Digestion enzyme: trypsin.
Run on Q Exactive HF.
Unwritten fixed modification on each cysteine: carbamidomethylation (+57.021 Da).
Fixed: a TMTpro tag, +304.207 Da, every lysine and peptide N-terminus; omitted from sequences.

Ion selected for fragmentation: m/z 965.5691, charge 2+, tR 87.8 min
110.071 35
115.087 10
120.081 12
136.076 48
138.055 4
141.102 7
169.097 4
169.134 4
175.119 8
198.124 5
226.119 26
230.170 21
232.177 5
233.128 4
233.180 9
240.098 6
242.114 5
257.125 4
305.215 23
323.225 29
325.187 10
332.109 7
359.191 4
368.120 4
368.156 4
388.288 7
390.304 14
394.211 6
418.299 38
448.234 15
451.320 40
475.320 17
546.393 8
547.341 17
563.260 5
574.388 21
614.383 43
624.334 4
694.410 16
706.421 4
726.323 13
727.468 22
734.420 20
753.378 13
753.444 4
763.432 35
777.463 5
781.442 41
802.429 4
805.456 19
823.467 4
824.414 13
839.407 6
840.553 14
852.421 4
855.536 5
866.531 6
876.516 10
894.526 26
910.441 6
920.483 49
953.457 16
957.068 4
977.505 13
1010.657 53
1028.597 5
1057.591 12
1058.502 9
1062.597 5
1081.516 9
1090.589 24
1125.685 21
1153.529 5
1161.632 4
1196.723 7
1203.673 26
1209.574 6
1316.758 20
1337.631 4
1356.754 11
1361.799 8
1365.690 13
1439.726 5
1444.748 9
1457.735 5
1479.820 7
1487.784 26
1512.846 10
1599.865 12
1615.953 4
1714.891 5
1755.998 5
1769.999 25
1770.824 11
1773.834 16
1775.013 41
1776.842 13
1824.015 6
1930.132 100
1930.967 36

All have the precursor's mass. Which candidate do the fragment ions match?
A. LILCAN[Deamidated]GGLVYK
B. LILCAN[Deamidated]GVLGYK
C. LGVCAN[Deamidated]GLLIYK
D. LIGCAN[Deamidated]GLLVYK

C = LGVCAN[Deamidated]GLLIYK.

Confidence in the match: 99%
Assigned peaks: parent 1930.132 | y6 1010.657 | b6 920.483 | immonium Y 136.076 | y2 614.383 | y1 451.320 | b1 418.299 | b9 1203.673 | b8 1090.589 | cleaved tag 305.215 | y3 727.468 | y7 1125.685 | b3 574.388 | b10 1316.758 | b4 734.420 | b5 805.456 | b2 475.320 | y4 840.553 | a1 390.304 | b7 977.505 | y9 1356.754 | y11 1512.846 | a3 546.393 | b11 1479.820 | y8 1196.723 | a5 777.463 | a8 1062.597 | a4 706.421